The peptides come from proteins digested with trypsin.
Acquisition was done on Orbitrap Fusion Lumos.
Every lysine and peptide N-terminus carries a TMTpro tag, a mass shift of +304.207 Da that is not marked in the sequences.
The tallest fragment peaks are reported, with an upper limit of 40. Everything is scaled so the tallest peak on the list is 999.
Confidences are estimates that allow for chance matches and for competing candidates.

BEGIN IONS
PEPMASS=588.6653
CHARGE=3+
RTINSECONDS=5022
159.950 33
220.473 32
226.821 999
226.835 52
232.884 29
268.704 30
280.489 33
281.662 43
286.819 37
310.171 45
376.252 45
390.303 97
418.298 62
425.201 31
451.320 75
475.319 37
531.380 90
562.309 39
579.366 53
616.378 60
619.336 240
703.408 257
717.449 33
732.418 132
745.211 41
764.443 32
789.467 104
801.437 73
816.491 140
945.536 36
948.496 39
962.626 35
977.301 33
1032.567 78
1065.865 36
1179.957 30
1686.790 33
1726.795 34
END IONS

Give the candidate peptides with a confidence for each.
AEGGLSEISNILTR
Match probability: 0.99
Lower-ranked matches: none close

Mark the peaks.
* 703.408 = y6
* 619.336 = b4
* 816.491 = y7
* 732.418 = b5
* 1032.567 = y9
* 801.437 = b6-H2O
* 616.378 = y5
* 376.252 = b1
* 562.309 = b3
* 948.496 = b7
* 945.536 = y8

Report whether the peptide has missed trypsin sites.
No site was missed.

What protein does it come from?
Flagellin (B9G79_15385, A0A1Z3NBM8), residues 78 to 91 (other genes whose proteins hold it: 2).

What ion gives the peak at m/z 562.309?
The m/z 562.309 peak is b3, meaning the first 3 residues (AEG), charge 1+.